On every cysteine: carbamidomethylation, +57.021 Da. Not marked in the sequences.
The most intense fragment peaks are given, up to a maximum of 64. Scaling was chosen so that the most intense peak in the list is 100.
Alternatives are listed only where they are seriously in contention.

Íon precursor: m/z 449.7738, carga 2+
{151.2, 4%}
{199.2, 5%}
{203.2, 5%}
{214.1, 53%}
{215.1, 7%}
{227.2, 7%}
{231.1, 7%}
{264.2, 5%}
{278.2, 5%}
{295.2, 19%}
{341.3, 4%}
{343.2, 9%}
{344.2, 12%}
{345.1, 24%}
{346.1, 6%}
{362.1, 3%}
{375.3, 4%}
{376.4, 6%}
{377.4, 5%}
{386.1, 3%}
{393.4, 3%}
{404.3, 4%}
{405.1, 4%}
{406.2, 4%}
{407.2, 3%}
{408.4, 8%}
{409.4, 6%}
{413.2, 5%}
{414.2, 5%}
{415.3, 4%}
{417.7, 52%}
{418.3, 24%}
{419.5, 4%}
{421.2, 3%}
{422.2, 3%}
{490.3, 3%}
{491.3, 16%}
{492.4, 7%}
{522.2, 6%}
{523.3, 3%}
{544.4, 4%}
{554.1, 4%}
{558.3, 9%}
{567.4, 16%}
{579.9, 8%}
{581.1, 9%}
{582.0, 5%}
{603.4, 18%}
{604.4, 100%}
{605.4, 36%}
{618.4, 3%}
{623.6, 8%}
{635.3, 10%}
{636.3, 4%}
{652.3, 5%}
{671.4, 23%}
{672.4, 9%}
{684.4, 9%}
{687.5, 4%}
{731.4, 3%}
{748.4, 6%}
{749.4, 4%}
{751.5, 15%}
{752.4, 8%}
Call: FM[+15.9949]INLLK[+4.0251]
Match confidence: confident, 99%
Precursor error: +3.9 ppm; Explained intensity: 36%; Backbone bonds with an ion: 6 of 6; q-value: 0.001; Protein: Protein VAC14 homolog (VAC14, Q08AM6); Taxon: Homo sapiens; Residues whose order the peaks leave open: none
Annotated peaks: 151.2 = y1 | 264.2 = y2 | 295.2 = b2 | 408.4 = b3 | 491.3 = y4 | 492.4 = y4 13C | 522.2 = b4 | 604.4 = y5 | 605.4 = y5 13C | 635.3 = b5 | 636.3 = b5 13C | 731.4 = b6-NH3 | 748.4 = b6 | 751.5 = y6 | 752.4 = y6 13C

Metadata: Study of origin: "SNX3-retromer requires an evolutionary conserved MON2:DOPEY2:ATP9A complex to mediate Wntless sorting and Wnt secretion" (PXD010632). The sample was prepared from Homo sapiens. Recorded for this sample: strain: RPE-1; material: cell lysate; extract: GFP nanotrap immunoprecipitation; silac channels: GFP (light), GFP-SNX3 (medium), GFP-SNX12 (heavy). Cleaved with trypsin. Fragmentation: CID; instrument: LTQ Orbitrap Velos. Expect fragment mass errors of up to 0.5 m/z.